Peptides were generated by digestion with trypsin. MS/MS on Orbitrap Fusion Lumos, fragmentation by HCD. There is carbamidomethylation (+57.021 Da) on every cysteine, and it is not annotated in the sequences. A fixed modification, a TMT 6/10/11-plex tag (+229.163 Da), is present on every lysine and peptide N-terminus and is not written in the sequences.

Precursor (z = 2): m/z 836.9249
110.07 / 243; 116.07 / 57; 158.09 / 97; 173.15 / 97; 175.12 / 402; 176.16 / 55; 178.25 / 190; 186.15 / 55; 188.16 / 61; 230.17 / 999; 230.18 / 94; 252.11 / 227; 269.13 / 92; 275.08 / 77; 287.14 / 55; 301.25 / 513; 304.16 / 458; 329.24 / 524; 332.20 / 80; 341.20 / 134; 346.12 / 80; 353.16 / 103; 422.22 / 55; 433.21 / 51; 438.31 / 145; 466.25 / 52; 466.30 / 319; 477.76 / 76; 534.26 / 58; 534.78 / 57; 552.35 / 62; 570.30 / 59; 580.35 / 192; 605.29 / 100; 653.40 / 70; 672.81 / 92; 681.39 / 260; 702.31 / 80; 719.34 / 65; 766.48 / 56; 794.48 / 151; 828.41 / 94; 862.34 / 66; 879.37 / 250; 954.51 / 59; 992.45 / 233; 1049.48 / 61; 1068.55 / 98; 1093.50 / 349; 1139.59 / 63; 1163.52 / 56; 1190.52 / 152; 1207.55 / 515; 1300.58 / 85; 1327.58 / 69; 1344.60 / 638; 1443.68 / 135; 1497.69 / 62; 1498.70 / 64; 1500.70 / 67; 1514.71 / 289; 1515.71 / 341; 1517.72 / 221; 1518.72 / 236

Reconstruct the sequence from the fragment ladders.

Precursor at m/z 836.9249 and 2+, hence neutral mass 1671.835 Da.

y series, C-terminal end first, starting from the mass of water plus a proton (19.018):
y1 175.12: +156.10 = R
y2 304.16: +129.04 = E
y3 433.21: +129.05 = E
y4 534.26: +101.05 = T
y5 605.29: +71.03 = A
y6 719.34: +114.05 = N
y7 879.37: +160.03 = C(+57.02)
y8 992.45: +113.08 = L/I
y9 1093.50: +101.05 = T
y10 1207.55: +114.05 = N
y11 1344.60: +137.05 = H
What remains between the final y ion and the whole peptide (MH+)? 328.24 = V with the terminal +229.16

Reading the b ions from the N-terminus, with a proton (1.007) as the start:
b1 329.24: +328.23 = V with the terminal +229.16
b2 466.30: +137.06 = H
b3 580.35: +114.05 = N
b4 681.39: +101.04 = T
b5 794.48: +113.09 = L/I
b6 954.51: +160.03 = C(+57.02)
b7 1068.55: +114.04 = N
b8 1139.59: +71.04 = A

Peptide match VHNTICNATEER; calc. mass 1671.820 Da. Telling L from I takes more than these masses.

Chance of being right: 0.99
Marked peaks: 110.07 is imm. H; 158.09 is y1-NH3; 175.12 is y1; 230.17 is whole tag; 252.11 is internal HN; 275.08 is internal CN; 287.14 is y2-NH3; 301.25 is a1; 304.16 is y2; 329.24 is b1; 346.12 is internal CNA; 353.16 is internal HNT; 433.21 is y3; 438.31 is a2; 466.25 is internal HNTI; 466.30 is b2; 477.76 is b6^2+; 534.26 is y4; 534.78 is b7^2+; 552.35 is a3; 570.30 is b8^2+; 580.35 is b3; 605.29 is y5; 653.40 is a4; 672.81 is y11^2+; 681.39 is b4; 702.31 is y6-NH3; 719.34 is y6; 766.48 is a5; 794.48 is b5; 828.41 is precursor-NH3^2+; 862.34 is y7-NH3; 879.37 is y7; 954.51 is b6; 992.45 is y8; 1068.55 is b7; 1093.50 is y9; 1139.59 is b8; 1190.52 is y10-NH3; 1207.55 is y10; 1327.58 is y11-NH3; 1344.60 is y11